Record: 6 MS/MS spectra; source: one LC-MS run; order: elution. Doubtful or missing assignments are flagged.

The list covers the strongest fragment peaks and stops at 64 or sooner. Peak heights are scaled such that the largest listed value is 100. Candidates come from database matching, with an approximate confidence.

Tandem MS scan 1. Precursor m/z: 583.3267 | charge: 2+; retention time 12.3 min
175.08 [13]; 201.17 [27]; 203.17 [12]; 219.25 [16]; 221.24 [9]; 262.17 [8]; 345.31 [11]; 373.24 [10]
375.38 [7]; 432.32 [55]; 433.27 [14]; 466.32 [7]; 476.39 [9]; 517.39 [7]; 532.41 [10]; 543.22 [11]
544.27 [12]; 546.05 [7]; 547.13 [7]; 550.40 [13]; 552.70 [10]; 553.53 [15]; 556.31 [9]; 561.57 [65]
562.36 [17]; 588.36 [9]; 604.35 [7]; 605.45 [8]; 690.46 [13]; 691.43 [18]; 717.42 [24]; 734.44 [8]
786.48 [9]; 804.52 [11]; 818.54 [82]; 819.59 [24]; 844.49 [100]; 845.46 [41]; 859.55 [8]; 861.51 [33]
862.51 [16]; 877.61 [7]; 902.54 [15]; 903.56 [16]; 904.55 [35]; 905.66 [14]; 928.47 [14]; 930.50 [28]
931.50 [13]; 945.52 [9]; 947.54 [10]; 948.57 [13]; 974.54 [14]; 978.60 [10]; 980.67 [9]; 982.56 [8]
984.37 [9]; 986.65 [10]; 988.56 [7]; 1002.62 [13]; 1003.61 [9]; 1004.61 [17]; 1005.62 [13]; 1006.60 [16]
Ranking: unassigned

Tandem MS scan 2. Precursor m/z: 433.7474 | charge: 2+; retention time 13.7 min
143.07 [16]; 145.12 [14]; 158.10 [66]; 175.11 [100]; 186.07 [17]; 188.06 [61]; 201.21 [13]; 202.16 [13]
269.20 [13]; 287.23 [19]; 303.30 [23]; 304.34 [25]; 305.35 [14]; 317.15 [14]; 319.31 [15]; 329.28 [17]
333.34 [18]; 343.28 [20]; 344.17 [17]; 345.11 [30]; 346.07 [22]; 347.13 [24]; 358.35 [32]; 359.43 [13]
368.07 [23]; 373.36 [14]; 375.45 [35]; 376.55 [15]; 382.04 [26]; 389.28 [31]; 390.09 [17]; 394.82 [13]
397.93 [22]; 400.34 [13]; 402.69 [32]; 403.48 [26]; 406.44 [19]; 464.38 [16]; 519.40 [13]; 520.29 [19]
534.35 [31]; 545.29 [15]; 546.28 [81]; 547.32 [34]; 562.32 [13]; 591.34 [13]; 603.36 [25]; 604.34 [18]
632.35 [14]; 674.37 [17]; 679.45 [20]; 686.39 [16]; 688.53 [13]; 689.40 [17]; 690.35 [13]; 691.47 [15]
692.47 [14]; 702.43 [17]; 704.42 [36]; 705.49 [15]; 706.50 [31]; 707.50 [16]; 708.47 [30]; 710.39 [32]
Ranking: unassigned

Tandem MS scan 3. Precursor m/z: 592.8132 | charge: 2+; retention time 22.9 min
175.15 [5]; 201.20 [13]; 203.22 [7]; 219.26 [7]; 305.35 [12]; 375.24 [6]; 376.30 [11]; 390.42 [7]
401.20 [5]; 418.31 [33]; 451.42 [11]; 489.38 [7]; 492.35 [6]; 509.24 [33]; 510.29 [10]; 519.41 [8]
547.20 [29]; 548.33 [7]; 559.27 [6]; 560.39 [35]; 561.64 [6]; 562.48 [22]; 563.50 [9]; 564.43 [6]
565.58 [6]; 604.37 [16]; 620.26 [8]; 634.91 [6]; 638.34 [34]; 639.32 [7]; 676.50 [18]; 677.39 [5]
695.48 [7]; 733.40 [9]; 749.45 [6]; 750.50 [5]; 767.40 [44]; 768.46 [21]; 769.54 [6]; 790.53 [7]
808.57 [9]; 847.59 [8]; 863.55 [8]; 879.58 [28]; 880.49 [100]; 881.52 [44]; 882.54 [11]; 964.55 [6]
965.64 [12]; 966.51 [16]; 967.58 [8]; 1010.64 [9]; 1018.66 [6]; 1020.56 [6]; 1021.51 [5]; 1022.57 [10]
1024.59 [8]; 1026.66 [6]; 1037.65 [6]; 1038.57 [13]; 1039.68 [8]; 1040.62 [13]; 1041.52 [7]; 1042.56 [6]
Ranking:
- (itraq8)-LEENGYR [0.85]
Peak identities: 175.15 [y1], 390.42 [a1], 418.31 [b1], 492.35 [y4-NH3], 509.24 [y4], 510.29 [y4 M+1], 519.41 [a2], 620.26 [y5-H2O], 638.34 [y5], 639.32 [y5 M+1], 676.50 [b3], 677.39 [b3 M+1], 767.40 [y6], 768.46 [y6 M+1], 790.53 [b4], 847.59 [b5], 1010.64 [b6]

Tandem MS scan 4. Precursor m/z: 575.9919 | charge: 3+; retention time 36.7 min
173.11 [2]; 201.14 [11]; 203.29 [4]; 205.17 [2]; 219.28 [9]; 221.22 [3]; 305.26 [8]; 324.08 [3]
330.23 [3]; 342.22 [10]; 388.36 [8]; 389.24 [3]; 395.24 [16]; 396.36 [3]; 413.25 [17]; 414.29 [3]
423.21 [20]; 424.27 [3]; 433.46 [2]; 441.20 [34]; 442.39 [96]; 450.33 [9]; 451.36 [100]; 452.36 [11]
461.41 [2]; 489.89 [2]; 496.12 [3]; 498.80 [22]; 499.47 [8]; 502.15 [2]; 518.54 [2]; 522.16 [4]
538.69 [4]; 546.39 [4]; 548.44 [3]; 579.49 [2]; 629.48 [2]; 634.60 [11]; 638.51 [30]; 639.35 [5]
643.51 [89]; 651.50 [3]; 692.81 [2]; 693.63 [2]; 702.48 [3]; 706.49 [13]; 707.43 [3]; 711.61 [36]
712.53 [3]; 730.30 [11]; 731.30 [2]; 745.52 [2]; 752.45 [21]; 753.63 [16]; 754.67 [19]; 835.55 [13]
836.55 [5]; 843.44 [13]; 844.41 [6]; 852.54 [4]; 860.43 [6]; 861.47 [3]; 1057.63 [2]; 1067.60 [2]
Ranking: no peptide assigned

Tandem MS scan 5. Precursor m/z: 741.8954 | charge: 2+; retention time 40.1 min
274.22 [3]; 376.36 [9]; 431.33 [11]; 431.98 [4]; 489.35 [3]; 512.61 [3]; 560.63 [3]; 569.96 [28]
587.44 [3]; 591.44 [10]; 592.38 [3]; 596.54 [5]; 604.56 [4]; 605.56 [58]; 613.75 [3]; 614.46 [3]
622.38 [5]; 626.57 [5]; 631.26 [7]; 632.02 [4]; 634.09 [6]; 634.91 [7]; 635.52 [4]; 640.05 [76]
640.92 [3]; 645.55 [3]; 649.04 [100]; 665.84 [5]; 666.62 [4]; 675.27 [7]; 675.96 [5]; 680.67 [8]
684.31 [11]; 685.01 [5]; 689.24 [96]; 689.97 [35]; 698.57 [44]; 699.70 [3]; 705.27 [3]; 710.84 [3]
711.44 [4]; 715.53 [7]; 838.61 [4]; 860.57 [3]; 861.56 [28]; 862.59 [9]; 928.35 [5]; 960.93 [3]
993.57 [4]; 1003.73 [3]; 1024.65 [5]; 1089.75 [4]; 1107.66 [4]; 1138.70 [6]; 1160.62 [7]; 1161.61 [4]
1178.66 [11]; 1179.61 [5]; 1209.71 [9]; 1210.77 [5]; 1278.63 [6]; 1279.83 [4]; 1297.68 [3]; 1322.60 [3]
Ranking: none found

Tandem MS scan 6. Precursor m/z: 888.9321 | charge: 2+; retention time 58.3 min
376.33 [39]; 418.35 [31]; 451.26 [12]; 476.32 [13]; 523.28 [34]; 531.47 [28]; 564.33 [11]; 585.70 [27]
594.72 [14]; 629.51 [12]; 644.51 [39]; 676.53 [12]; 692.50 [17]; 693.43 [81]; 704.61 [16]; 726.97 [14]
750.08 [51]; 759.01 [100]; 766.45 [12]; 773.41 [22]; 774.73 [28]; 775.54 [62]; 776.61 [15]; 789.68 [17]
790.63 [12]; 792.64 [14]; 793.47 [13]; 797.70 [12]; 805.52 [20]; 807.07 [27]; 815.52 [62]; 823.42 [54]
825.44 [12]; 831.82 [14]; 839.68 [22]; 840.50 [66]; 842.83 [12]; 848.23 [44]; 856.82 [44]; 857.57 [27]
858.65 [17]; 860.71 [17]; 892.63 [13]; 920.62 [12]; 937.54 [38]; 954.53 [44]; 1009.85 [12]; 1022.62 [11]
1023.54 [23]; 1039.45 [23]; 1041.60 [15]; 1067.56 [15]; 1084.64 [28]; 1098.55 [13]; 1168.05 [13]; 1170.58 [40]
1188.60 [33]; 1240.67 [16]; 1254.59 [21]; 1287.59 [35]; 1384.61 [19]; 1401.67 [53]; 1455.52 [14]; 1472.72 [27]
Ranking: no confident match

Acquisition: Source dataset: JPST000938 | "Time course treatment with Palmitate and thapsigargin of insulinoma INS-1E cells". Source organism: Rattus rattus. Proteolysis was carried out with trypsin. The instrument in this experiment was LTQ Orbitrap Velos; ions were fragmented by CID. Low-resolution MS/MS; allow 0.5 m/z on fragment masses.